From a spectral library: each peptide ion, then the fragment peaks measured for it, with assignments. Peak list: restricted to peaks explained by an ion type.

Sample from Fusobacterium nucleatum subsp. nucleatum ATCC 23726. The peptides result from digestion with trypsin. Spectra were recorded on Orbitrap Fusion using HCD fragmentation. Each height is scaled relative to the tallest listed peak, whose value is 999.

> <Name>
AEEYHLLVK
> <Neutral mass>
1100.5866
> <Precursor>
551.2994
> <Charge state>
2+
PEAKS
110.071	218 (imm. H)
129.102	999 (y1-H2O)
130.086	476 (y1-NH3)
136.076	204 (imm. Y)
147.113	721 (y1)
173.092	791 (a2)
201.087	620 (b2)
246.182	220 (y2)
359.266	159 (y3)
414.214	219 (internal-YHL)
430.173	276 (internal-EYH)
472.351	218 (y4)
543.258	285 (internal-EYHL)
609.410	243 (y5)
630.253	237 (b5)
743.338	262 (b6)
772.473	210 (y6)
901.516	224 (y7)
Conf.: 0.99

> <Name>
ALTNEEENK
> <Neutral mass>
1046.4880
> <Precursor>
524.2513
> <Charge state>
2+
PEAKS
129.102	354 (y1-H2O)
130.086	130 (y1-NH3)
147.113	193 (y1)
157.134	999 (a2)
185.129	300 (b2)
261.156	298 (y2)
372.188	139 (y3-H2O)
519.243	121 (y4)
648.288	130 (y5)
762.329	192 (y6)
863.375	472 (y7)
Conf.: 0.99

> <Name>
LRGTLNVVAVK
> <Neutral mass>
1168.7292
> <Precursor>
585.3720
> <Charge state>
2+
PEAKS
129.102	310 (y1-H2O)
130.086	285 (y1-NH3)
143.118	54 (internal-VA-CO)
147.113	543 (y1)
171.113	58 (internal-VA)
228.171	43 (y2-H2O)
246.182	309 (y2)
253.166	78 (b2-NH3)
317.219	238 (y3)
319.685	43 (b6-NH3++)
328.199	106 (b6++)
369.220	108 (b7-NH3++)
377.733	265 (b7++)
416.288	55 (y4)
427.267	98 (b8++)
541.347	45 (b5)
655.390	600 (b6)
726.464	328 (a7)
737.433	32 (b7-NH3)
754.459	999 (b7)
825.532	270 (a8)
853.528	334 (b8)
896.570	411 (a9)
900.555	39 (y9)
924.565	739 (b9)
995.638	320 (a10)
1023.633	152 (b10)
Conf.: 0.99

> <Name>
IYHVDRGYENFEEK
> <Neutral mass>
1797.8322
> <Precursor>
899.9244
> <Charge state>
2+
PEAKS
147.113	561 (y1)
244.093	317 (internal-EN)
249.160	407 (a2)
258.146	864 (y2-H2O)
276.156	505 (y2)
301.131	189 (internal-YH)
387.188	393 (y3-H2O)
414.215	999 (b3)
552.268	194 (y4)
624.292	589 (b10++)
761.851	327 (y12++)
762.352	338 (b12++)
843.384	171 (y13++)
1105.545	178 (a9)
1133.539	337 (b9)
1171.541	205 (y9)
1247.575	559 (b10)
1286.567	249 (y10)
1385.633	266 (y11)
1495.694	296 (a12)
1523.693	407 (b12)
Conf.: 0.99